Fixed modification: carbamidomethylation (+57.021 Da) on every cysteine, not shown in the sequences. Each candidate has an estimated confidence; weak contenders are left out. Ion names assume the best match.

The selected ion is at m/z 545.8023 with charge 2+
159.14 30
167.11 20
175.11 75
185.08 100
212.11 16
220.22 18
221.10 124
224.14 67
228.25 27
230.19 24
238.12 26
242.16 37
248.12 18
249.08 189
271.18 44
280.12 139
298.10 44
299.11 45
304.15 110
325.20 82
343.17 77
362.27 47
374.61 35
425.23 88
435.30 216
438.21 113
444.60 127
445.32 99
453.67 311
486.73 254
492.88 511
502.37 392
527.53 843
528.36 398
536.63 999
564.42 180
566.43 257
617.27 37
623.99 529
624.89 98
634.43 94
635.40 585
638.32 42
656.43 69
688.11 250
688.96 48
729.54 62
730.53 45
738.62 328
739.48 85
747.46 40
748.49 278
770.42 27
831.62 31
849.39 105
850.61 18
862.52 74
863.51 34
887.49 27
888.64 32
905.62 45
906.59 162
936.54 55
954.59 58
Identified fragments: {"y3": 435.30, "y4": 564.42, "y5": 635.40, "y6": 748.49, "y7": 849.39, "y7²⁺": 425.23, "y8": 906.59, "y8²⁺": 453.67, "y9²⁺": 502.37, "b2": 185.08, "b3": 242.16, "b4": 343.17, "b7": 656.43, "b8": 770.42, "b9": 936.54, "y2-NH3": 304.15, "y7-H2O": 831.62, "y8-H2O": 888.64, "b2-H2O": 167.11, "b3-H2O": 224.14, "b4-H2O": 325.20, "b5-H2O": 438.21, "b7-H2O": 638.32, "parent-H2O²⁺": 536.63}
Match: SPGTLAENR(+10)K(+8)
How sure: 99%
Other possibilities: none
Modified residues: a heavy SILAC label on R9 and a heavy SILAC label on K10; Matched intensity: 44%; Bonds covered: 9 of 9; Source protein: SsrA-binding protein (smpB, A6QF90); Position in protein: 6-15; Neutral mass: 1089.590 Da; Residues whose order the peaks leave open: none

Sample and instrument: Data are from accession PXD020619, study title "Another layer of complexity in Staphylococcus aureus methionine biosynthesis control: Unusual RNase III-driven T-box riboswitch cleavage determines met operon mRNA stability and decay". The sample comes from Staphylococcus aureus subsp. aureus str. Newman. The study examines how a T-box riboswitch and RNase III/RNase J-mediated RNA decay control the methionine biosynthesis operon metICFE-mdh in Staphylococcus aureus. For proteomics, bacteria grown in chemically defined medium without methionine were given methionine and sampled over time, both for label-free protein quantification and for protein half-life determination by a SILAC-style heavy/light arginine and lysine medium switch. Digestion was done with trypsin. The fragment scans are low resolution (about ±0.5 m/z).